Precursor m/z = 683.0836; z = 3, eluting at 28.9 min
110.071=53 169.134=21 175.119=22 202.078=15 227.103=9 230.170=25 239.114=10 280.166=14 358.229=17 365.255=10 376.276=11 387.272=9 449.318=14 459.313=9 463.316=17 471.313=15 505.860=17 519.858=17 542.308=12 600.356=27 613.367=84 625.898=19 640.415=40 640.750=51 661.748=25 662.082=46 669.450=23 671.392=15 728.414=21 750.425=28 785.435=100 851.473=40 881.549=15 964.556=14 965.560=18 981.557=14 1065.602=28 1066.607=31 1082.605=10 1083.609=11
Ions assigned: y1 +K(+229.16) 376.28 | b3^2+ +(+229.16)-AAK(+229.16) 365.26 | b5^2+ +PV 463.32 | b6^2+ +I 519.86 | y2-64 459.31 | y4-64 669.45 | precursor-64^3+ 661.75 | tag ion 230.17 | precursor-64^3+ M+1 662.08
Leading candidate: (+229.16)-AAK(+229.16)PVIM(+15.99)EPIM(+15.99)K(+229.16) - 90%
PTMs: a TMT 6/10/11-plex tag on the N-terminus, a TMT 6/10/11-plex tag on K3, oxidation on M7, oxidation on M11 and a TMT 6/10/11-plex tag on K12
Calculated monoisotopic mass: 2046.2190 Da
Error: +4.9 ppm
Explained intensity: 19%
Bond coverage: 4 of 11
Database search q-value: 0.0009
Source protein: Elongation factor G (fusA, A0A1Z3W7D5)
Neutral mass: 2046.229 Da
Order not shown by the fragments: A1-K3, P4-V5, M7-M11
Looks chimeric with: (+229.16)-QIEAGGPVTITHPEIVR [z=3] - y1 175.12 | y3 387.27 | b2 471.31 | b3 600.36 | y5 613.37 | b4 671.39 | b5 728.41 | y6 750.43 | b6 785.44 | y7 851.47 | y8 964.56 | b8 981.56 | y9 1065.60 | b9 1082.61

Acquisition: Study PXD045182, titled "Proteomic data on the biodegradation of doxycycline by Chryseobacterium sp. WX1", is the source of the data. Sample organism: Chryseobacterium sp. P567. Recorded for this sample: strain: WX1; material: cells; time: 24 h; medium: doxycycline degradation medium. Peptides were produced with trypsin as the protease. The spectra come from Orbitrap Exploris 480, and fragmentation was by HCD.